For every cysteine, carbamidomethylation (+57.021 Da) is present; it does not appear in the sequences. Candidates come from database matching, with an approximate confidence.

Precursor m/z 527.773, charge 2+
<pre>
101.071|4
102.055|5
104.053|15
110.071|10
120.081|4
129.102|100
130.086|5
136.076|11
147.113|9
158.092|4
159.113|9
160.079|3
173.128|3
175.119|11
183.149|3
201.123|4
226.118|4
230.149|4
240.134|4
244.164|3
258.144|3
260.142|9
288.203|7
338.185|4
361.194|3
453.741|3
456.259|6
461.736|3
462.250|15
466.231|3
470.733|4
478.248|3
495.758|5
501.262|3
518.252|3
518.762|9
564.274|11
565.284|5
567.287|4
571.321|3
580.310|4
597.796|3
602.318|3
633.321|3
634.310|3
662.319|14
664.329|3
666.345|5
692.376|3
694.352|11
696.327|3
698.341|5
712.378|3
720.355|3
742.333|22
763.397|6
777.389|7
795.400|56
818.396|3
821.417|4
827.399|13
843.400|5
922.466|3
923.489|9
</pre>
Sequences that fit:
1. MKTNYEIR (very high)
PTMs: none
Theoretical neutral mass: 1053.5277 Da
Cleavages seen: 6 of 7
Measured neutral mass: 1053.531 Da
Residues the ladder does not order: Y5-E6
Interpreted peaks: 102.06 -> E immonium, 104.05 -> M immonium, 136.08 -> Y immonium, 158.09 -> y1-NH3, 175.12 -> y1, 260.14 -> b2, 288.20 -> y2, 361.19 -> b3, 453.74 -> y7-NH3 2+, 462.25 -> y7 2+, 518.76 -> prec-H2O 2+, 580.31 -> y4, 694.35 -> y5, 777.39 -> y6-H2O, 795.40 -> y6, 923.49 -> y7

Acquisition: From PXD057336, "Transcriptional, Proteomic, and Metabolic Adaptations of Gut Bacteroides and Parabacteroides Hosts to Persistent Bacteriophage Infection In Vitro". Enzymatic digestion was performed using trypsin. Instrument: Orbitrap Exploris 480; fragmentation: HCD.